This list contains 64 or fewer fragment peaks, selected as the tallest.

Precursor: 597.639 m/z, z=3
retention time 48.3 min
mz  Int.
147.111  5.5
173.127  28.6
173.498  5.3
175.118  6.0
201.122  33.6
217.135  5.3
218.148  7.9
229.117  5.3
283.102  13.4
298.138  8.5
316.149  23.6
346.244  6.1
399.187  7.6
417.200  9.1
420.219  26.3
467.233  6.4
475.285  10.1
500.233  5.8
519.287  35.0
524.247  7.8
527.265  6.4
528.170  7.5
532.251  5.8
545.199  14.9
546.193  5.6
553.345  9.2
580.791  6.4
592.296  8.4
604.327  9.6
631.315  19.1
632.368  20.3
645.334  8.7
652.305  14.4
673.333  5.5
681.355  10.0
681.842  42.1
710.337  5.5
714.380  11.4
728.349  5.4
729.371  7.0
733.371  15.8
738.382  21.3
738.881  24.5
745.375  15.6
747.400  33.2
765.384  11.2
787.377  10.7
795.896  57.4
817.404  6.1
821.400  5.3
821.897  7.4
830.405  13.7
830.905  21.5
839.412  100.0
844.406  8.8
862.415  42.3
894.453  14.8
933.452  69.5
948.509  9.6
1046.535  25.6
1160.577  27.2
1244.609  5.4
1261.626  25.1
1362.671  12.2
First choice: ISDLTTNLAEEEEKAK - very high, 99%
Matched intensity: 69% | Bond coverage: 15 of 15 | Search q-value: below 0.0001 | Precursor neutral mass: 1789.895 Da
Fragment ions: y1 147.111 | y2 218.148 | y3 346.244 | y4 475.285 | y5 604.327 | y6 733.371 | y7 862.415 | y8 933.452 | y8++ 467.233 | y9 1046.535 | y10 1160.577 | y10++ 580.791 | y11 1261.626 | y11++ 631.315 | y12 1362.671 | y12++ 681.842 | y13++ 738.382 | y14++ 795.896 | y15++ 839.412 | b2 201.122 | b3 316.149 | b7 745.375 | b14++ 787.377 | y7-H2O 844.406 | y11-NH3 1244.609 | y12-NH3++ 673.333 | y13-H2O++ 729.371 | y15-H2O++ 830.405 | y15-NH3++ 830.905 | b3-H2O 298.138 | b7-NH3 728.349 | a2 173.127 | int DL 229.117 | int SDLT 417.200 | y13++ isotope 738.881

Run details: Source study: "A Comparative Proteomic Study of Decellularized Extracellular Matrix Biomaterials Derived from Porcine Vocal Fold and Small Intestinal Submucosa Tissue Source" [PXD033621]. Sample: Sus scrofa. Vocal fold dECM made by NaCl lysis, nuclease and isopropanol washes, then cryomilling. Lysates run as a single stacking gel band, reduced with DTT, alkylated with iodoacetic acid, trypsin digested. Nano-LC C18 3 h gradient, Orbitrap Fusion, HCD top speed. Experimental condition: material: vocal fold; treatment: decellularized. Proteolysis was carried out with trypsin. Acquired on Orbitrap Fusion.